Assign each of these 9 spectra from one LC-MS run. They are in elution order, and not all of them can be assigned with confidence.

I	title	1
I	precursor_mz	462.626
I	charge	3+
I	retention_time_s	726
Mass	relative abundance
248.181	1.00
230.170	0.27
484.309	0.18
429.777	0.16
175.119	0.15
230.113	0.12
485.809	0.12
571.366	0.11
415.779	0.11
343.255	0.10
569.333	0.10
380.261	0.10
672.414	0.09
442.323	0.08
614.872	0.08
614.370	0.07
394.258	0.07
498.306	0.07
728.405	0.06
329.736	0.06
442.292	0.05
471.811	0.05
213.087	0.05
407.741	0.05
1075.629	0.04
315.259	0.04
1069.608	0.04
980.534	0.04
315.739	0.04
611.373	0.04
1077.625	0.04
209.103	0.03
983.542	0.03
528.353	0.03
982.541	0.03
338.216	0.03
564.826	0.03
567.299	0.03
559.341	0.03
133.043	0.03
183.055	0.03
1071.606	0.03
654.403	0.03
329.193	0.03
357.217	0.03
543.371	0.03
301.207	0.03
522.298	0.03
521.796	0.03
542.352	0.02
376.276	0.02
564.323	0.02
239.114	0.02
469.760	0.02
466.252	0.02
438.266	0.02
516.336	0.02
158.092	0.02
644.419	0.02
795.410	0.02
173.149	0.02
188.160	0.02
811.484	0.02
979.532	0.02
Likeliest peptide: [TMT6plex]-AK[TMT6plex]PQSIQR - favoured
Peak labels: 230.170 [whole tag] | 175.119 [y(1)] | 485.809 [b(5)²⁺] | 728.405 [y(6)] | 329.736 [b(2)²⁺] | 442.292 [b(4)²⁺] | 301.207 [b(1)] | 542.352 [b(6)²⁺] | 158.092 [y(1)-NH3]

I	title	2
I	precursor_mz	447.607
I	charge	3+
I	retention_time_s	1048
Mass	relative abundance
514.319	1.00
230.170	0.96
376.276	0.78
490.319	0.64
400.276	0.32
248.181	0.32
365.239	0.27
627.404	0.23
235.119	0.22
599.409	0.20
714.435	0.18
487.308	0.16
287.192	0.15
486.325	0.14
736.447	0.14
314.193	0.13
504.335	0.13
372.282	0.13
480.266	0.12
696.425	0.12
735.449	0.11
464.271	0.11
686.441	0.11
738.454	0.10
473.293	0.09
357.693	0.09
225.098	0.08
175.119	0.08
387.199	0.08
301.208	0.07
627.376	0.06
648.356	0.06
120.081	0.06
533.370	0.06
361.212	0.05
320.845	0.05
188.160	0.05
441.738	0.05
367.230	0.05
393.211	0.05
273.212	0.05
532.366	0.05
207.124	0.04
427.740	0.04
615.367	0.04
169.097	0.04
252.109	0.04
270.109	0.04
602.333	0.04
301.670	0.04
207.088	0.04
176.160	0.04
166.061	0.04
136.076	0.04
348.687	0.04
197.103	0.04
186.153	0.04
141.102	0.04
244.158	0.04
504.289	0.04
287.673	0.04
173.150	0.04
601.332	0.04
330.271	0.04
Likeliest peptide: [TMT6plex]-GLNLSHNK[TMT6plex] - probable
Peak labels: 514.319 [b(3)] | 230.170 [whole tag] | 376.276 [y(1)] | 490.319 [y(2)] | 400.276 [b(2)] | 627.404 [b(4)] | 599.409 [a(4)] | 714.435 [b(5)] | 287.192 [b(1)] | 486.325 [a(3)] | 314.193 [y(3)²⁺] | 372.282 [a(2)] | 696.425 [b(5)-H2O] | 686.441 [a(5)] | 473.293 [y(2)-NH3] | 225.098 [int(SH)] | 627.376 [y(3)] | 252.109 [int(HN)] | 207.088 [int(SH-H2O)] | 197.103 [int(SH-CO)]

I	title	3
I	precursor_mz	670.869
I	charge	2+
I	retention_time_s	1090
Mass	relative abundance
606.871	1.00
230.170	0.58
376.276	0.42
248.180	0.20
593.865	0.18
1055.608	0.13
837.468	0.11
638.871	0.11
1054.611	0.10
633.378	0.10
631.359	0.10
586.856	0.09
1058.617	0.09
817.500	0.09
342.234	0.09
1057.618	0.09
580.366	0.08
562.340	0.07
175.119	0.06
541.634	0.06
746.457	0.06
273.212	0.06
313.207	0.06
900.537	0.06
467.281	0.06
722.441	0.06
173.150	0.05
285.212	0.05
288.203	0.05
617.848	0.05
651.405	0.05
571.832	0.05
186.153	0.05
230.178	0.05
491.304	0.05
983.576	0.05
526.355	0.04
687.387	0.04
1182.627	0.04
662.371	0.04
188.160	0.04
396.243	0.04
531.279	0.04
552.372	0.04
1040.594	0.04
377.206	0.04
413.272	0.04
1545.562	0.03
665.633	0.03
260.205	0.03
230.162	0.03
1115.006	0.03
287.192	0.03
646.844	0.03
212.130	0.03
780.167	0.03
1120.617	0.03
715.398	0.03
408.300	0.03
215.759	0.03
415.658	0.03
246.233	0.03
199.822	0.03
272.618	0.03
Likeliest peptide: [TMT6plex]-M[Oxidation]M[Oxidation]ALAADK[TMT6plex] - probable
Peak labels: 230.170 [whole tag] | 376.276 [y(1)] | 638.871 [p-CH4SO²⁺] | 633.378 [y(4)] | 817.500 [y(6)] | 562.340 [y(3)] | 746.457 [y(5)] | 900.537 [y(7)-CH4SO] | 491.304 [y(2)] | 531.279 [b(3)-CH4SO] | 377.206 [b(1)] | 715.398 [b(5)-CH4SO]

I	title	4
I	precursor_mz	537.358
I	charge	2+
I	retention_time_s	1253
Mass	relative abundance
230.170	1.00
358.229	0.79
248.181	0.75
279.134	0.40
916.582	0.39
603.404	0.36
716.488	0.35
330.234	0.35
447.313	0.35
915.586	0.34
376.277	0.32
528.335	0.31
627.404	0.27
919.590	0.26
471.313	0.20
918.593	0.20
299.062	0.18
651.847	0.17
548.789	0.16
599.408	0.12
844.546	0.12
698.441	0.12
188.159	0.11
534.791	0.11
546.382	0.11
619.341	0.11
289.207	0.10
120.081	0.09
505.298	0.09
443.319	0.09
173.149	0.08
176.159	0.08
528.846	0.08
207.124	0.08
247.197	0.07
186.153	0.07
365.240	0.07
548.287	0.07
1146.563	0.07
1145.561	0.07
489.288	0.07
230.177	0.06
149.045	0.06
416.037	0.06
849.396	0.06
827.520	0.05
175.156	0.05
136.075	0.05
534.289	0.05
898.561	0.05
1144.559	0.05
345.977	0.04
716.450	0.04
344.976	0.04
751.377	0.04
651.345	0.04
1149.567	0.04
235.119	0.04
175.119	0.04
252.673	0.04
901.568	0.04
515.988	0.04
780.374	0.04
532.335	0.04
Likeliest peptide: unknown

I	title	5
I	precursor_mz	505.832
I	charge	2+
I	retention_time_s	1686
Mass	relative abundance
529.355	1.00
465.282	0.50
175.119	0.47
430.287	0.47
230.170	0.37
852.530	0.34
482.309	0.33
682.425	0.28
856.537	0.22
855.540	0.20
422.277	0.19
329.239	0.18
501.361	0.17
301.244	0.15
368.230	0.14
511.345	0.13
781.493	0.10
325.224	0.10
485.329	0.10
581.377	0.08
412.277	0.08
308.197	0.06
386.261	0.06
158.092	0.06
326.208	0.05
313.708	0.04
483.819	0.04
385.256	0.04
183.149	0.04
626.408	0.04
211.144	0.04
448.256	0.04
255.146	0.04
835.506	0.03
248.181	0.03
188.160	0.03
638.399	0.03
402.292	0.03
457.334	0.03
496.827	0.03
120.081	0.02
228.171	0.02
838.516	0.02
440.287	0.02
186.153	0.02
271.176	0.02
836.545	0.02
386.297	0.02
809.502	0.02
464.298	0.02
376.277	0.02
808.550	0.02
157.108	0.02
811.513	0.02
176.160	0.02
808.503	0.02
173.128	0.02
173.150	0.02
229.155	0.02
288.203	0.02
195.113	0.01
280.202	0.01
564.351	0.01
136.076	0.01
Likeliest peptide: not identified

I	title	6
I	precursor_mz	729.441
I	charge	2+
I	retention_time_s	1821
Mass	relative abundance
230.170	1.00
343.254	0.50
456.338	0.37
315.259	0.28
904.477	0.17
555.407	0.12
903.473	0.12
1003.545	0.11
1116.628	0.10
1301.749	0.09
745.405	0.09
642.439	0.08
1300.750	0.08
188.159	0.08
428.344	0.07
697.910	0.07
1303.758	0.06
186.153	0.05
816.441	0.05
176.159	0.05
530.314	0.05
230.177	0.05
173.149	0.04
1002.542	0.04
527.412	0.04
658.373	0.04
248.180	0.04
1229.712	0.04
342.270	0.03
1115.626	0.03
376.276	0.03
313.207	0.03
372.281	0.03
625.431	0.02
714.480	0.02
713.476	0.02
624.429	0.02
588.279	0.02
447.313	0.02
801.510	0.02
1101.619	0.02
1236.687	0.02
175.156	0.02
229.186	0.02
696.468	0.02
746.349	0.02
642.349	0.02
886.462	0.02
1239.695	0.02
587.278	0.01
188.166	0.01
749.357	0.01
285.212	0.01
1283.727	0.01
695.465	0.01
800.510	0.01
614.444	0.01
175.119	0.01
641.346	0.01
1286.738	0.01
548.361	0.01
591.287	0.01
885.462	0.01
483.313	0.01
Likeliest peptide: [TMT6plex]-LLVSDNNPK[TMT6plex] - outside chance; alternatively [TMT6plex]-LLVDSNNPK[TMT6plex] - outside chance
Peak labels (best match): 230.170 [whole tag] | 343.254 [b(1)] | 456.338 [b(2)] | 315.259 [a(1)] | 555.407 [b(3)] | 903.473 [y(6)] | 642.439 [b(4)] | 428.344 [a(2)] | 816.441 [y(5)] | 1002.542 [y(7)] | 527.412 [a(3)] | 1115.626 [y(8)] | 376.276 [y(1)] | 624.429 [b(4)-H2O] | 614.444 [a(4)] | 885.462 [y(6)-H2O]

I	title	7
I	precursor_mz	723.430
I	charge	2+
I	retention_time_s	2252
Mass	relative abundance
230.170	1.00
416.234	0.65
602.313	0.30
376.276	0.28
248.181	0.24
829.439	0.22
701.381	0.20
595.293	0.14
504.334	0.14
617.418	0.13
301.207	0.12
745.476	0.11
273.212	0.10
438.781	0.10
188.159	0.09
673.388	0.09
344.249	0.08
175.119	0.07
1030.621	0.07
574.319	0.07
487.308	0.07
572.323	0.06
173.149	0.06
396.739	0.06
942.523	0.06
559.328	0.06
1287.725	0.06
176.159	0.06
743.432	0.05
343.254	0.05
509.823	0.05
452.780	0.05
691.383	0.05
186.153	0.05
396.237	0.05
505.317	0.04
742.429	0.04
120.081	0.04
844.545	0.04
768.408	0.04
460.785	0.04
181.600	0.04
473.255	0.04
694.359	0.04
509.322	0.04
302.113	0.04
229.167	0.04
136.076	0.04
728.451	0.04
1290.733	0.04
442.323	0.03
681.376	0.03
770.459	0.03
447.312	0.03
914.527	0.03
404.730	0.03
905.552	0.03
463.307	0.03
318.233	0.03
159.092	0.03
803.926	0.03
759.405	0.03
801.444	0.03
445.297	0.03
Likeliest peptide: [TMT6plex]-ADGLWGLQK[TMT6plex] - favoured
Peak labels: 230.170 [whole tag] | 416.234 [b(2)] | 376.276 [y(1)] | 829.439 [b(6)] | 504.334 [y(2)] | 617.418 [y(3)] | 301.207 [b(1)] | 273.212 [a(1)] | 1030.621 [y(7)] | 487.308 [y(6)²⁺] | 942.523 [b(7)] | 473.255 [b(3)] | 914.527 [a(7)] | 159.092 [imm W] | 801.444 [a(6)]

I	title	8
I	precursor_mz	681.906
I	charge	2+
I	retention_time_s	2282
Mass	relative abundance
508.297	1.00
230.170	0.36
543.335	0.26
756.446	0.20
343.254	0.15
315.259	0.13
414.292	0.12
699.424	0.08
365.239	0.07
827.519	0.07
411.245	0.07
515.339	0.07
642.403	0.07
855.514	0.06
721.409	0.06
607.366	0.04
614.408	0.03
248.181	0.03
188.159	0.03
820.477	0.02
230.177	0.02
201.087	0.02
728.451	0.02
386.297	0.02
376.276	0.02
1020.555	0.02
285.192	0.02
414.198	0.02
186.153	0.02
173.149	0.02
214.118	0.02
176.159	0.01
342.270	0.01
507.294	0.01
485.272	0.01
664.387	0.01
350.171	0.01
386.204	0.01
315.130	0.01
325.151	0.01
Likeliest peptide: [TMT6plex]-LEGIGGRYLR - uncertain
Peak labels: 230.170 [whole tag] | 756.446 [b(6)] | 343.254 [b(1)] | 315.259 [a(1)] | 699.424 [b(5)] | 642.403 [b(4)] | 721.409 [y(6)] | 607.366 [y(4)] | 614.408 [a(4)] | 728.451 [a(6)] | 1020.555 [y(9)] | 664.387 [y(5)]

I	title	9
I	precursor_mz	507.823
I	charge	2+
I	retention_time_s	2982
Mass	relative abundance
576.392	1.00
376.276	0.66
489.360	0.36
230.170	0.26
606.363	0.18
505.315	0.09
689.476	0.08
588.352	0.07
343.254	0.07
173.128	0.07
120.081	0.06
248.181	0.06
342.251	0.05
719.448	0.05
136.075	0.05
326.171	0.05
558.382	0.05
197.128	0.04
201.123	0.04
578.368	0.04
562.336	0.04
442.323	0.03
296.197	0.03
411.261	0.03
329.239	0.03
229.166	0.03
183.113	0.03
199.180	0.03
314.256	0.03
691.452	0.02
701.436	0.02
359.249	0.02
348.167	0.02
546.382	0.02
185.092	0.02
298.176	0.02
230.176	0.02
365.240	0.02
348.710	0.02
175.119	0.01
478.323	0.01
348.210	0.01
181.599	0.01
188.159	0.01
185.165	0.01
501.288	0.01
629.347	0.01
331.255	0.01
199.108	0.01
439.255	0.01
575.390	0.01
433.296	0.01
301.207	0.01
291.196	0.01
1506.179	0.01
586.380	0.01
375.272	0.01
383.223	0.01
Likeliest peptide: [Acetyl]-AALLVEK[TMT6plex] - uncertain; alternatively [Acetyl]-AAILVEK[TMT6plex] - outside chance
Peak labels (best match): 376.276 [y(1)] | 230.170 [whole tag] | 505.315 [y(2)] | 411.261 [b(4)] | 359.249 [y(1)-NH3] | 185.092 [b(2)] | 298.176 [b(3)] | 586.380 [y(3)-H2O]

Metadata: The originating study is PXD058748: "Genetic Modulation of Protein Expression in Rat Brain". The sample was taken from Rattus norvegicus. Experimental condition: material: whole brain. The proteins had been digested by trypsin. Mass spectrometer: Orbitrap Fusion. Fragmentation method: HCD.